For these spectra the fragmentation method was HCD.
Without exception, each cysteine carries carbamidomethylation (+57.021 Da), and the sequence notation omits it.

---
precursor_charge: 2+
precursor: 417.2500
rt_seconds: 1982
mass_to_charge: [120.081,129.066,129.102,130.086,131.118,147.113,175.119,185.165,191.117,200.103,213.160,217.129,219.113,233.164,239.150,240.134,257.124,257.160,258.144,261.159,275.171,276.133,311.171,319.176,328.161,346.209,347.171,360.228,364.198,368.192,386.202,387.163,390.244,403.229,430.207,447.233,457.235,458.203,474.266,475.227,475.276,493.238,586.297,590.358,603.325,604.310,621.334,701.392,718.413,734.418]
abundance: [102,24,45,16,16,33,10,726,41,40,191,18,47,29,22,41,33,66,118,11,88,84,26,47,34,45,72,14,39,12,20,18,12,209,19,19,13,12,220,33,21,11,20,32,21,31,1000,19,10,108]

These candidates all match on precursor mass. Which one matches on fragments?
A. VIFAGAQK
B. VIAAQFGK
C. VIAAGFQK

Answer: A
Count the b and y ions that match: 10 for A, 6 for B and 7 for C.

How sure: 90%
Ion assignments:
mz,ion
621.334,y6
185.165,a2
474.266,y5
403.229,y4
213.160,b2
258.144,y2-NH3
734.418,y7
120.081,F immonium
275.171,y2
276.133,internal-FAG
347.171,internal-FAGA
257.160,y2-H2O
219.113,internal-FA
129.102,y1-H2O
346.209,y3
191.117,internal-FA-CO
200.103,internal-AQ
328.161,internal-AGAQ
257.124,internal-GAQ
147.113,y1
604.310,y6-NH3
233.164,internal-IF-CO
311.171,y6++
129.066,internal-AG
386.202,y4-NH3
130.086,y1-NH3
360.228,b3
457.235,y5-NH3
261.159,internal-IF